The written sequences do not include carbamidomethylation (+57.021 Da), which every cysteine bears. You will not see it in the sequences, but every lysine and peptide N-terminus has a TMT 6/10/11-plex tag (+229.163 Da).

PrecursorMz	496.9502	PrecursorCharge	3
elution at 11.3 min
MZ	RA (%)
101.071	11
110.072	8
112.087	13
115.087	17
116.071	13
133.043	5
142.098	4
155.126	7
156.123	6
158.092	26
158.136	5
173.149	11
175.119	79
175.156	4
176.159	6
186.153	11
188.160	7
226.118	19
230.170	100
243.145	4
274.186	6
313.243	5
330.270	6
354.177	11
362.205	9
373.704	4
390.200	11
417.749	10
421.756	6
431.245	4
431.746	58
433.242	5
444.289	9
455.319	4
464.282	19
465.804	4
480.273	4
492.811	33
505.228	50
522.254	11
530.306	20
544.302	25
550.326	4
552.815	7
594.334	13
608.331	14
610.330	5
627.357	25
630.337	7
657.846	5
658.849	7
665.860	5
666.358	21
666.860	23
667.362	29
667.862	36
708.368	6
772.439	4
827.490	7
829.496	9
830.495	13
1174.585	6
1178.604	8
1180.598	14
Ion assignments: [(175.12, "y1"), (274.19, "y2"), (530.31, "y4"), (627.36, "y5"), (492.81, "y6++"), (550.33, "y7++"), (390.20, "b1"), (505.23, "b2"), (431.75, "b3++"), (480.27, "b4++"), (544.30, "b5++"), (608.33, "b6++"), (158.09, "y1-NH3"), (610.33, "y5-NH3"), (362.21, "a1"), (354.18, "int(PQQ)"), (101.07, "Imm-Q"), (112.09, "Imm-R-NH3"), (133.04, "Imm-C(cam)"), (230.17, "intact tag")]
Match: CDKPQQVR (99%)
Modifications: only the fixed ones
Theoretical neutral mass: 1487.8284 Da
Error: +0.2 ppm
Bond coverage: 7 of 7
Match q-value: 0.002
From protein: Collagen alpha-2(VI) chain (COL6A2, P12110)
Position in protein: 777-784
Organism: Homo sapiens
Termini: one end was not made by the enzyme

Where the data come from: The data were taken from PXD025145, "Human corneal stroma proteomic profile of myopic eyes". Sample origin: Homo sapiens. Conditions of this sample: run type: fraction series; material: corneal stroma tissue (surgical lenticule); clinical group: myopia; tmt channels: low myopia (3 pools) and high myopia (3 pools); fraction: fraction 8. The sample was digested using trypsin. Acquisition: HCD on Q Exactive.